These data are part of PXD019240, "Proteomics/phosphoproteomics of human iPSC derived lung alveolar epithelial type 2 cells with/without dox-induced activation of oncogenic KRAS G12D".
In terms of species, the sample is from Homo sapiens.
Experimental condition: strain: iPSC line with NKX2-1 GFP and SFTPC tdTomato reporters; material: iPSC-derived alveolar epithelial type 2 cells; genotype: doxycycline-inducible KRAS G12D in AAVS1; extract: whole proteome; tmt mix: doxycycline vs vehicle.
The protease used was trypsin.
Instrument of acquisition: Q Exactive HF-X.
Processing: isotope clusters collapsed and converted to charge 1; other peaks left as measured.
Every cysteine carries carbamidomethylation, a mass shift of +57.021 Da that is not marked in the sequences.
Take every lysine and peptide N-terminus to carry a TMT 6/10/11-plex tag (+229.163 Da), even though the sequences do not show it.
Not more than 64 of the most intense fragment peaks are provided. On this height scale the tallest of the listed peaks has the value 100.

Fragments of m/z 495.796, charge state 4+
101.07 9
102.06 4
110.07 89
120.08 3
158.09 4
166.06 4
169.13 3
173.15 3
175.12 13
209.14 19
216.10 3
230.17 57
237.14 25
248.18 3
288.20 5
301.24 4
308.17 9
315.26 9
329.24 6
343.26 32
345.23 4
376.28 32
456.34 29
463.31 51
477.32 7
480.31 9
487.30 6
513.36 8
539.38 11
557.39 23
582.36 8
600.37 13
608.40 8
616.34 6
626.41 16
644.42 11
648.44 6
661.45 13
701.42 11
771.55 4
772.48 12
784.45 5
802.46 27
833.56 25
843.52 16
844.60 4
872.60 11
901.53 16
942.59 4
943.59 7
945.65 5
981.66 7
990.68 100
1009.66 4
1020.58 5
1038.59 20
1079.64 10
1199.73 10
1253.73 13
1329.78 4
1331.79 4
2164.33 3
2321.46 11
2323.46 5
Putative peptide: LITSQAVHVTTHSK
Chance of being right: 99%
Share of listed intensity explained: 63%
Cleavages seen: 13 of 13
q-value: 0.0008
Protein match: Microtubule-associated tumor suppressor 1 (MTUS1, Q9ULD2)
Residues: 582-595
Organism: Homo sapiens
Residues the ladder does not order: none
Matched peaks: y1 (376.28), y2 (463.31), y3 (600.37), y4 (701.42), y5 (802.46), y6 (901.53), y7 (1038.59), b1 (343.26), b2 (456.34), b3 (557.39), b4 (644.42), b5 (772.48), b6 (843.52), b7 (942.59), b8 (1079.64), y3-H2O (582.36), y5-H2O (784.45), y7-H2O (1020.58), b3-H2O (539.38), b4-H2O (626.41), a1 (315.26), int VH-CO (209.14), int SQ (216.10), int VH (237.14), int AVH (308.17), imm Q (101.07), imm H (110.07), cleaved tag (230.17)